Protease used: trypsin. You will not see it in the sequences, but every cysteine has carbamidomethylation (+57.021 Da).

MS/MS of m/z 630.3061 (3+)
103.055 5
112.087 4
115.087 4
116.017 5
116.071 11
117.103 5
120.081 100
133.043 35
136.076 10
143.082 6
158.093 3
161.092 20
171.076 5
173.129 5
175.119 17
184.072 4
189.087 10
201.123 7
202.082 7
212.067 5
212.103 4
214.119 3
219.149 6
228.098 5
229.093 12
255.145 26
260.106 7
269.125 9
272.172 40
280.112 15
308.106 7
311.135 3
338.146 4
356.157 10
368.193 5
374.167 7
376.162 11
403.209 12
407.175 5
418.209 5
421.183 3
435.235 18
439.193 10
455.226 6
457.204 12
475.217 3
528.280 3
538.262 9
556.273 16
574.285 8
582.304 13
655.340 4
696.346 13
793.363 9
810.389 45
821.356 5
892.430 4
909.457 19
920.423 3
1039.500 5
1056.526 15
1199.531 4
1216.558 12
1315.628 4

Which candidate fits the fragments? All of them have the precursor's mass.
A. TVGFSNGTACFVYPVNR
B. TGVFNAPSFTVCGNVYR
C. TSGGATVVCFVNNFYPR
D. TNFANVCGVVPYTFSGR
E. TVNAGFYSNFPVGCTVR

C, TSGGATVVCFVNNFYPR.

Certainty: 99%
Labelled peaks: {"y1": 175.119, "y2": 272.172, "y3": 435.235, "y4": 582.304, "y5": 696.346, "y6": 810.389, "y7": 909.457, "y8": 1056.526, "y9": 1216.558, "y10": 1315.628, "b2": 189.087, "b5": 374.167, "b6": 475.217, "b7": 574.285, "y1-NH3": 158.093, "y2-NH3": 255.145, "y3-NH3": 418.209, "y6-NH3": 793.363, "y7-NH3": 892.430, "y8-NH3": 1039.500, "y9-NH3": 1199.531, "b2-H2O": 171.076, "b3-H2O": 228.098, "b5-H2O": 356.157, "b6-H2O": 457.204, "b7-H2O": 556.273, "b8-H2O": 655.340, "a2": 161.092, "int. TV-CO": 173.129, "int. SGG-H2O": 184.072, "int. TV": 201.123, "int. SGG": 202.082, "int. VN": 214.119, "int. NN": 229.093, "int. VC": 260.106, "int. CF-CO": 280.112, "int. CF": 308.106, "int. NNF": 376.162, "int. VCF": 407.175, "Imm-R-NH3": 112.087, "Imm-F": 120.081, "Imm-C(cam)": 133.043, "Imm-Y": 136.076}